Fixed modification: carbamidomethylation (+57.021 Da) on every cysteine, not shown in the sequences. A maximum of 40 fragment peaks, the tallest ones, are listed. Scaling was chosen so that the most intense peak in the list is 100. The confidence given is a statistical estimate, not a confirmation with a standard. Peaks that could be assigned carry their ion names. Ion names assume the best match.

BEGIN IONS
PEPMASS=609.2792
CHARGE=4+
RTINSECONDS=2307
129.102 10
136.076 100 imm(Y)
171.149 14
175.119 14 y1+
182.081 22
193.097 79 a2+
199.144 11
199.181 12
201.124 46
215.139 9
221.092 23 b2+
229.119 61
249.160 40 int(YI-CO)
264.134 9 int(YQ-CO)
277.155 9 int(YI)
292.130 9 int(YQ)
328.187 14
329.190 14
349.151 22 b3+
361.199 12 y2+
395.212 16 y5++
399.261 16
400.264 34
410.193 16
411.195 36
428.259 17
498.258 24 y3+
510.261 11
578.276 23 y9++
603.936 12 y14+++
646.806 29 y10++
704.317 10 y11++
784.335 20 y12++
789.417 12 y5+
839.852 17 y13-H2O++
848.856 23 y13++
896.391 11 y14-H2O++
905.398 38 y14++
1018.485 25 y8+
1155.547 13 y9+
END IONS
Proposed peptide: GYQYILECDHHGGDYKHWR - 99%
Mods: only the fixed ones | Chemical formula: C109H148N32O31S | Calculated monoisotopic mass: 2433.0709 Da | Mass error: +6.9 ppm | Bond coverage: 13 of 18 | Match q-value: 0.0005 | Protein's organism: Homo sapiens | Neutral mass: 2433.088 Da | Residues the ladder does not order: G1-Y2, Y4-I5, G12-D14, Y15-K16

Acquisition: Species of origin: Homo sapiens. Conditions of this sample: material: lens fiber cells; extract: urea-insoluble fraction; lens region: cortex. Protein cleavage by trypsin. The peptide ions were fragmented by HCD; the mass spectrometer was Q Exactive.